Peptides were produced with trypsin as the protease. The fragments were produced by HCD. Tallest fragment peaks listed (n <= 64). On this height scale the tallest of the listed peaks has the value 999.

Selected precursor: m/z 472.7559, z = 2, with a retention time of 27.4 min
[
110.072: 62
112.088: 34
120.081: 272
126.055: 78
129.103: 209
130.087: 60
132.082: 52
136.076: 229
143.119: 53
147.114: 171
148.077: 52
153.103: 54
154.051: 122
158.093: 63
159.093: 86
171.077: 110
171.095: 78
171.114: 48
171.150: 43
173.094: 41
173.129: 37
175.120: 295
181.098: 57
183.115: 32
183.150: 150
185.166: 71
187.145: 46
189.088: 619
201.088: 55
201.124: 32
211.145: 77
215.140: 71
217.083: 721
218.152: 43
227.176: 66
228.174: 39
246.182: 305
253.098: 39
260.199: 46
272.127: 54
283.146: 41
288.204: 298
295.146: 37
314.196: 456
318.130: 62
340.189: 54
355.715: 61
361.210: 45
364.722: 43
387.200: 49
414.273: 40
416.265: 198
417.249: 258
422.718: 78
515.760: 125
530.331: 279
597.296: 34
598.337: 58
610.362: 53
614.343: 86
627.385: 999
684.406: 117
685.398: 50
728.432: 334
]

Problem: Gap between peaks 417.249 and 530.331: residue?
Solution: Peak-to-peak difference 113.082; matches leucine or isoleucine (L/I), residue mass 113.084.

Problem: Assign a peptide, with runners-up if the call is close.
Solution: SETPIELR (confidence 99%)

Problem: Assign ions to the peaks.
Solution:
- R-NH3 immonium, 112.088
- y1-NH3+, 158.093
- y1+, 175.120
- int PI-CO, 183.150
- a2+, 189.088
- int PI, 211.145
- b2+, 217.083
- y2+, 288.204
- y5++, 314.196
- b3+, 318.130
- int PIE, 340.189
- y6-H2O++, 355.715
- y6++, 364.722
- y3+, 417.249
- y4+, 530.331
- y5-NH3+, 610.362
- y5+, 627.385
- y6+, 728.432

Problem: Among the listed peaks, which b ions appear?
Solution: b2 and b3.

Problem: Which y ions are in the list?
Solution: y1, y2, y3, y4, y5 and y6.

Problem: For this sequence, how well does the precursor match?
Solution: The calculated m/z comes out at 472.7560, for an error of -0.2 ppm.

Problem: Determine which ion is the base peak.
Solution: You are looking at y5+ at m/z 627.385, which corresponds to the last 5 residues (PIELR), charge 1+.